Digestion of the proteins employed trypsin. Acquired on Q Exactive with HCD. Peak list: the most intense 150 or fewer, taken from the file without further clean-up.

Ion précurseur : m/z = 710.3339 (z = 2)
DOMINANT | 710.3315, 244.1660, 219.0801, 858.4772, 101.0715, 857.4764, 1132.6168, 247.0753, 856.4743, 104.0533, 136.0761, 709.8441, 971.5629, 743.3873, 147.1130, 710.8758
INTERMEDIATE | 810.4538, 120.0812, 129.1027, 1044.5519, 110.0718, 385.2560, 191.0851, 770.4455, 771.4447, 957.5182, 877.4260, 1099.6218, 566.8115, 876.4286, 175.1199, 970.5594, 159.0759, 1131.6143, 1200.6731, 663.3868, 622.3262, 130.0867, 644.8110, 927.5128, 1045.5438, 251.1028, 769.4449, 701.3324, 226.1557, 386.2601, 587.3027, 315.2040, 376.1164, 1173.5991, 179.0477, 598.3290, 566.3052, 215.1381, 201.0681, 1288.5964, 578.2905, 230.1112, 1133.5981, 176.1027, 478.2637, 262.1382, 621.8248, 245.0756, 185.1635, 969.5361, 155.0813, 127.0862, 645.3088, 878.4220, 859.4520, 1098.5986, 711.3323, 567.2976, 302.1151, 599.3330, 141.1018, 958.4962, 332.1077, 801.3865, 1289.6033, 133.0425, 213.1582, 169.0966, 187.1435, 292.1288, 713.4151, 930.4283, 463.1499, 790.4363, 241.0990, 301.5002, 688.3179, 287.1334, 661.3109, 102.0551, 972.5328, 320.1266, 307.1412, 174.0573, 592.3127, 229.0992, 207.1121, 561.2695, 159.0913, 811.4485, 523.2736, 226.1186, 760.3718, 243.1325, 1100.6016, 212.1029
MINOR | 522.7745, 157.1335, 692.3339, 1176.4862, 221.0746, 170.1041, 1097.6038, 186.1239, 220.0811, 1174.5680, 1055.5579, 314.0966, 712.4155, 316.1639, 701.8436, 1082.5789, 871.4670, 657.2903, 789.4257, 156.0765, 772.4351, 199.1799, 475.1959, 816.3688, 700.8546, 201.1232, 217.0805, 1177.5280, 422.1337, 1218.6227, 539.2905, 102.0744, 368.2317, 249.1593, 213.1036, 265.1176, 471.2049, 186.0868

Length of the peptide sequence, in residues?
11 residues.

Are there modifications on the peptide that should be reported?
Yes. Modification list: carbamidomethylation on K7.

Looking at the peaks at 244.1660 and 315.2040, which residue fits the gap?
The gap equals 71.0380 and corresponds to alanine (A), which has a residue mass of 71.0371.

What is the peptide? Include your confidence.
1) MDESFFK(cam)YAPK	0.90

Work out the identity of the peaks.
[(710.3315, "prec++"), (244.1660, "y2"), (219.0801, "a2"), (247.0753, "b2"), (104.0533, "imm. M"), (136.0761, "imm. Y"), (147.1130, "y1"), (810.4538, "y6"), (120.0812, "imm. F"), (129.1027, "y1-H2O"), (1044.5519, "y8"), (957.5182, "y7"), (663.3868, "y5"), (130.0867, "y1-NH3"), (644.8110, "y10++"), (701.3324, "prec-H2O++"), (226.1557, "y2-H2O"), (587.3027, "y9++"), (315.2040, "y3"), (376.1164, "b3"), (1173.5991, "y9"), (578.2905, "y9-H2O++"), (478.2637, "y4"), (645.3088, "y10++ iso1"), (567.2976, "int(SFFK(cam))"), (332.1077, "int(DES)"), (463.1499, "b4"), (102.0551, "imm. E"), (522.7745, "y8++"), (1176.4862, "b9"), (220.0811, "a2 iso1"), (314.0966, "int(DES-H2O)")]

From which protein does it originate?
Thymopoietin (TMPO, A0A8V0YQB2, Gallus gallus), residues 424 to 434; the same sequence is also encoded elsewhere (other genes: 1).